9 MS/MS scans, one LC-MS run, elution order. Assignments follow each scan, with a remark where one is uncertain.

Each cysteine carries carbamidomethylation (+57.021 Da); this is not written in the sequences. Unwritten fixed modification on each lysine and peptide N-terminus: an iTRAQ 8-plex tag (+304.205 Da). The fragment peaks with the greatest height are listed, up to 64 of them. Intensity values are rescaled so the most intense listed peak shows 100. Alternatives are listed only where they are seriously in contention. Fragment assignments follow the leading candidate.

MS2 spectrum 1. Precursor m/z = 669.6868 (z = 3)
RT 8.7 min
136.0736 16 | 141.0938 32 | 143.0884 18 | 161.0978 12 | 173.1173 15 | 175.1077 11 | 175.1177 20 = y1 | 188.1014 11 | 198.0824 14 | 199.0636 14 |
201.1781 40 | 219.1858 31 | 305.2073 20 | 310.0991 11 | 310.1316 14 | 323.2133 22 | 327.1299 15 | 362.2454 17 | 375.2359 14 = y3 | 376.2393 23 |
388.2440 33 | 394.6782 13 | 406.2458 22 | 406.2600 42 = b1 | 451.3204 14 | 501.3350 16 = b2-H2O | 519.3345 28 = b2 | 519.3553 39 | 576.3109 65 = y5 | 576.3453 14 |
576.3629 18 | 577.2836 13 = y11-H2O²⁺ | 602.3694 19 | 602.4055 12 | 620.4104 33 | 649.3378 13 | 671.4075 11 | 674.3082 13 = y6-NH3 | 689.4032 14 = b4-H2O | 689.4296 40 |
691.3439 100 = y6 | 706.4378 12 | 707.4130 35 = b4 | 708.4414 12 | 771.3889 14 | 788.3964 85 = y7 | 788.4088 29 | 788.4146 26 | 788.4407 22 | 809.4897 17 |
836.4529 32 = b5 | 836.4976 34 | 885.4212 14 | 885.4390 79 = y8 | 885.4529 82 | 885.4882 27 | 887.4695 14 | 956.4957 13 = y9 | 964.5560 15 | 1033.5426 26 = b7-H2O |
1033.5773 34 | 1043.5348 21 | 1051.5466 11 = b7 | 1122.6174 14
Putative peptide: TITSEQSAPPN(deam)SNSIR
ID confidence: favoured
Close rivals: TITSEQSAPPNSN(deam)SIR (outside chance)
Localization is not certain.
Neutral mass: 2006.039 Da

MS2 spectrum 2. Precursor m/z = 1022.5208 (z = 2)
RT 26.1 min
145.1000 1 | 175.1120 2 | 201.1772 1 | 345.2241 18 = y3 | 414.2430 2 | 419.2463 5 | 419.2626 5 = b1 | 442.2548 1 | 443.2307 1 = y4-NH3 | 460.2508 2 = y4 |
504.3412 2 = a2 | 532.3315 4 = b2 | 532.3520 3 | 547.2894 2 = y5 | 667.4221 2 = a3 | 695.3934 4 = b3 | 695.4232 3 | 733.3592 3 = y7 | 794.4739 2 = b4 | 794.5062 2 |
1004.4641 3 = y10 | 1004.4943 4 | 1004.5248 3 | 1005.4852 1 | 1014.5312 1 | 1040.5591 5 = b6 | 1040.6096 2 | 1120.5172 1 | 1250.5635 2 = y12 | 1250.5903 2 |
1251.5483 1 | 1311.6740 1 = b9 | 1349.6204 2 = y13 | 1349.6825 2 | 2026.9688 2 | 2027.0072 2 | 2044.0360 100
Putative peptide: NLYVMDAAEGESN(deam)GLR
ID confidence: secure
Mods: deamidation on N13
Neutral mass: 2043.027 Da
Residues the ladder does not order: M5-D6, A7-E9, G10-E11, G14-R16

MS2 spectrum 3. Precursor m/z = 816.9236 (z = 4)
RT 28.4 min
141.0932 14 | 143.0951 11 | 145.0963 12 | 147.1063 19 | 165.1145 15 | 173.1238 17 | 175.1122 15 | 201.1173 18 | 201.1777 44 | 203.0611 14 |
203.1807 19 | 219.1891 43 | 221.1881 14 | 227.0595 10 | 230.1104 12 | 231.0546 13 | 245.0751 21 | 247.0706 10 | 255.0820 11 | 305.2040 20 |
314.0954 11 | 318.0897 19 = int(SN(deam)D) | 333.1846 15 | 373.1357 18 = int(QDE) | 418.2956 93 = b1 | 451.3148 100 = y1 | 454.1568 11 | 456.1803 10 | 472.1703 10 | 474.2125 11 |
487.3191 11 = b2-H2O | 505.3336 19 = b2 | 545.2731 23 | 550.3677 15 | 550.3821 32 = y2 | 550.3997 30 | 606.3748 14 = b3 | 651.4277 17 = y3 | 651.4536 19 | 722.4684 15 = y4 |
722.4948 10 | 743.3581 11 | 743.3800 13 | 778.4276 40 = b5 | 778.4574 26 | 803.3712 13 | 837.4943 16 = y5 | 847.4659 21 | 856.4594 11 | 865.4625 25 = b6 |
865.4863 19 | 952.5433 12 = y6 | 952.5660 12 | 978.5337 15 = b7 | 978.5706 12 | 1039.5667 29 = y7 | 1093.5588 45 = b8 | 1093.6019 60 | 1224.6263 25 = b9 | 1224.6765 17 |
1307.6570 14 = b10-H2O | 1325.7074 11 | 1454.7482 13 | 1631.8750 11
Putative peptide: LSTGDSLDMTQQDESSIISN(deam)DATVK
ID confidence: favoured
Close rivals: LSTGDSLDMTQQDESSIISNDATVK with an M+1 precursor (outside chance)
A deamidated peptide is hard to tell from a heavier isotope of the unmodified one.
Neutral mass: 3263.665 Da

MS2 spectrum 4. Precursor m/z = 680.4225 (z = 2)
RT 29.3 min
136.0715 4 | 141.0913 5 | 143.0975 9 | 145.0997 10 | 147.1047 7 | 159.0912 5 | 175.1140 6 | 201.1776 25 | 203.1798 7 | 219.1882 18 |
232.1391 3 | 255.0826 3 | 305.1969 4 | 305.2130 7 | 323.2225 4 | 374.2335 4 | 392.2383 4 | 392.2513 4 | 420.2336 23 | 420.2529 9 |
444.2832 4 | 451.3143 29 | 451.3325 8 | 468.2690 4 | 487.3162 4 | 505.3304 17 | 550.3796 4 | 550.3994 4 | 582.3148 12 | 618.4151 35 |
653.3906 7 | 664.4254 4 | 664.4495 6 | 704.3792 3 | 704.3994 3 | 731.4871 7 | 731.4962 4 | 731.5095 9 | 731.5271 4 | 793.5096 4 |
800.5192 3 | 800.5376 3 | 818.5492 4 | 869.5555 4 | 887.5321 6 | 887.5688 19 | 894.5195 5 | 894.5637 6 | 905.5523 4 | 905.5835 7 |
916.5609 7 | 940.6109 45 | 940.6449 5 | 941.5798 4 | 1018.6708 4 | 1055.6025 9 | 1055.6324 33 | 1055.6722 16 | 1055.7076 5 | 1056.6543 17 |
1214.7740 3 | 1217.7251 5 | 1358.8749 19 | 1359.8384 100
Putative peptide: unassigned
Neutral mass: 1358.830 Da

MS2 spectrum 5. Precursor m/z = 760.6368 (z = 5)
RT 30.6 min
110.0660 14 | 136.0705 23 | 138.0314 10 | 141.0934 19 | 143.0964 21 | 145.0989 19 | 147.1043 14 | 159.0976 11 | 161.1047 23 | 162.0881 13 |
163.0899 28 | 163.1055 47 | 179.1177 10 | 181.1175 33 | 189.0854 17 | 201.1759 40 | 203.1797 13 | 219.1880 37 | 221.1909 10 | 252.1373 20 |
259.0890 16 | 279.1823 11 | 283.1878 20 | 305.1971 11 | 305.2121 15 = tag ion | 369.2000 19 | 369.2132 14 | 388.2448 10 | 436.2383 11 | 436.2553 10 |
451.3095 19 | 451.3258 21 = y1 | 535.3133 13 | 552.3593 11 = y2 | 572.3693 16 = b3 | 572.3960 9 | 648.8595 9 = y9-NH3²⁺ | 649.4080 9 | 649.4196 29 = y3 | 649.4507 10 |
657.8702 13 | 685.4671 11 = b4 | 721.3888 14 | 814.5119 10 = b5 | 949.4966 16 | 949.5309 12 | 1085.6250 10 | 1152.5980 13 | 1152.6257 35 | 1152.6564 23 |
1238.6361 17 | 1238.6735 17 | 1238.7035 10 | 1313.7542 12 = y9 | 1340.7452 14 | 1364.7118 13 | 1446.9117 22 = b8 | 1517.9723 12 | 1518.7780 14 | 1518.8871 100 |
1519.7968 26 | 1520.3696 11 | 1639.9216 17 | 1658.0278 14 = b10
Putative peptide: PVAIELSKPNPQGDNYGPISTVYTPTK
ID confidence: probable
Mods: only the fixed ones
Neutral mass: 3798.148 Da
Residues the ladder does not order: P1-A3, L6-K8, P9-N10, P11-P18, I19-T24

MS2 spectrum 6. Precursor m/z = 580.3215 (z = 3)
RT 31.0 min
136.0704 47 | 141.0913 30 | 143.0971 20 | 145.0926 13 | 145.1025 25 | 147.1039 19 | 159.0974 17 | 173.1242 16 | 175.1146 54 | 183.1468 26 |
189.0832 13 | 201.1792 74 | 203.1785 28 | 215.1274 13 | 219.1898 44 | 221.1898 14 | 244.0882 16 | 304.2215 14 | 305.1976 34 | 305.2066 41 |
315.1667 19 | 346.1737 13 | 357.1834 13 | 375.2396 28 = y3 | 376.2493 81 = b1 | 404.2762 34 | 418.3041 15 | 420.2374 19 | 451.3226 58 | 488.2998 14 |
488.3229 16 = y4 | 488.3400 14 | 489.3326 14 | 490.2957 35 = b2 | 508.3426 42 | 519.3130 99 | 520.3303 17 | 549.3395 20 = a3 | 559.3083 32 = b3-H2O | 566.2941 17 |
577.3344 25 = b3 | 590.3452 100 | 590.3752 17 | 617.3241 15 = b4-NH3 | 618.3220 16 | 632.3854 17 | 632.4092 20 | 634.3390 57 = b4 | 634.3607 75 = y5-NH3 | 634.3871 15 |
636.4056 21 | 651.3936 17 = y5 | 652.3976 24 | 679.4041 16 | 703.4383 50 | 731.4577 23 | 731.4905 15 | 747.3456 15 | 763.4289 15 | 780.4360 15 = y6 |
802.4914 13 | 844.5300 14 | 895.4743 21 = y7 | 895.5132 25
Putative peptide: ANSGPLDQ(deam)YLSLR
ID confidence: probable
Mods: deamidation on Q8
Neutral mass: 1737.943 Da
Residues the ladder does not order: P5-L6, S11-R13

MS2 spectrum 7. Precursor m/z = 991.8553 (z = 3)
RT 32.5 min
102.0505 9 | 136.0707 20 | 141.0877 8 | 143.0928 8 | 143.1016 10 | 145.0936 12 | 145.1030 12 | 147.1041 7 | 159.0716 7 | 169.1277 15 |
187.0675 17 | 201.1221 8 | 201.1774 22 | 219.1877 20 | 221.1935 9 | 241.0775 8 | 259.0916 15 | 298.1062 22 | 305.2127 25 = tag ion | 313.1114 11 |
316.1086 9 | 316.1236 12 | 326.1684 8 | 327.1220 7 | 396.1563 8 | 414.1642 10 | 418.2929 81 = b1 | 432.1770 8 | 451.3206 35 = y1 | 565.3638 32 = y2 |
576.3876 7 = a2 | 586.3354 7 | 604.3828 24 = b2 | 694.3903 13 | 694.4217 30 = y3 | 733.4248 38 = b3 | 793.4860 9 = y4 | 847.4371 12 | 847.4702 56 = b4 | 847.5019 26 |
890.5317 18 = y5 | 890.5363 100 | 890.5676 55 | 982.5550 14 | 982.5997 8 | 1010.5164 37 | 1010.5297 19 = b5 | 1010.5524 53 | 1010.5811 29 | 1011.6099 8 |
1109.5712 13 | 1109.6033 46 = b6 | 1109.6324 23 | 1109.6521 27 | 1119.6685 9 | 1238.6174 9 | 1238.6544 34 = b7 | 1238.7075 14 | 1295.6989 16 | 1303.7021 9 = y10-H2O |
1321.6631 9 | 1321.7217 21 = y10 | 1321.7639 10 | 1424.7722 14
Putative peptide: IWENYVEGEEVSN(deam)GATPVENK
ID confidence: uncertain
Close rivals: IWENYVEGEEVSNGATPVENK with an M+1 precursor (uncertain)
A deamidated peptide is hard to tell from a heavier isotope of the unmodified one.
Neutral mass: 2972.544 Da

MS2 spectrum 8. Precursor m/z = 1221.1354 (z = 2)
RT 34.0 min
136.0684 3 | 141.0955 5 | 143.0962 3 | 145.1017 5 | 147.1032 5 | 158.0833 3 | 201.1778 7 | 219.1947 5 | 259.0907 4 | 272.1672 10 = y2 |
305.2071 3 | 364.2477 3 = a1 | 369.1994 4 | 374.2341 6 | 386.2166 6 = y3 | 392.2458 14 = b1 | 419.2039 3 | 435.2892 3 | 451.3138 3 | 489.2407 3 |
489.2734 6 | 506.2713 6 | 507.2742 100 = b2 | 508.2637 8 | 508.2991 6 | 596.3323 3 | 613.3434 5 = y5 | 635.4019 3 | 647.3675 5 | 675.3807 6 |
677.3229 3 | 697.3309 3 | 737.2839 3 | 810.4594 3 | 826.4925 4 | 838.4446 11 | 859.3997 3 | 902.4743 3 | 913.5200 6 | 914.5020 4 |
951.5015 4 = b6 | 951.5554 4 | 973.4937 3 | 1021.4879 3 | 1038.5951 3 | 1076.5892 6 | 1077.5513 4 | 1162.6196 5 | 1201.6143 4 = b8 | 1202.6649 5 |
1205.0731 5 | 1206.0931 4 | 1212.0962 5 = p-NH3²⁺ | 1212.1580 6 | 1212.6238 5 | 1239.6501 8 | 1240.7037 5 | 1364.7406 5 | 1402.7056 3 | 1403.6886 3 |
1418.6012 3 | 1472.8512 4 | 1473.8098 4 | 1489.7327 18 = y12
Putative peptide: SDPAYLSYYYSNVNLNPR with an M+1 precursor
ID confidence: favoured
Neutral mass: 2440.256 Da (M+1 peak)

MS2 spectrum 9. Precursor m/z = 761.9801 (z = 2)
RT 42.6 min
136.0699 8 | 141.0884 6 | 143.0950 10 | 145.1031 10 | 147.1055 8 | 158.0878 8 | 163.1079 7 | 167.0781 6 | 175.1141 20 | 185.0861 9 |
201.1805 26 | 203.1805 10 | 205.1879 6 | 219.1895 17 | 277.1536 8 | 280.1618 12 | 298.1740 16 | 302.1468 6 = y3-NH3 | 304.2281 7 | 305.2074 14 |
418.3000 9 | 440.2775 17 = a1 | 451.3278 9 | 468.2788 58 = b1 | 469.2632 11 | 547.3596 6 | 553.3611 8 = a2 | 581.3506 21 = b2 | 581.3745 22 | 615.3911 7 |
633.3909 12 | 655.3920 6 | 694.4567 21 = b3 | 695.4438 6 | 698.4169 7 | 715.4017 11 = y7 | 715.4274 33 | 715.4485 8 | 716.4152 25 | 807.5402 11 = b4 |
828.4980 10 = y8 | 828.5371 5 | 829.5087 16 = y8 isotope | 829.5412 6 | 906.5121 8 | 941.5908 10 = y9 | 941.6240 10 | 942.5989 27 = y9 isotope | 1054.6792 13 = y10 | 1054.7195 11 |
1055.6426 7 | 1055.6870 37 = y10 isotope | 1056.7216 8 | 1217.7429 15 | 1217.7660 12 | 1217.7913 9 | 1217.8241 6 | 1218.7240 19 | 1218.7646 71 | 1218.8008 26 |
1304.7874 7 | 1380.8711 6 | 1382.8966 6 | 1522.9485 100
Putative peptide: YLILPSLVSGR with an M+1 precursor
ID confidence: uncertain
Neutral mass: 1521.946 Da (M+1 peak)

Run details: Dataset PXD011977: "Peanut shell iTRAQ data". Species sampled: Arachis hypogaea. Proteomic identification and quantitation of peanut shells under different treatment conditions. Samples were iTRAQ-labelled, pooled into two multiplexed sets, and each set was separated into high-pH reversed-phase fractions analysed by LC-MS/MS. iTRAQ-labelled peptides pooled, fractionated by high-pH (pH 9.8) reversed-phase HPLC on a Prominence system, fractions analysed on a TripleTOF 5600. Experimental condition: run type: fraction series; material: shell; extract: high-pH reversed-phase peptide fraction; itraq channels: mixed treatment conditions. Protein digestion was performed with trypsin. The spectra were recorded on TripleTOF 5600.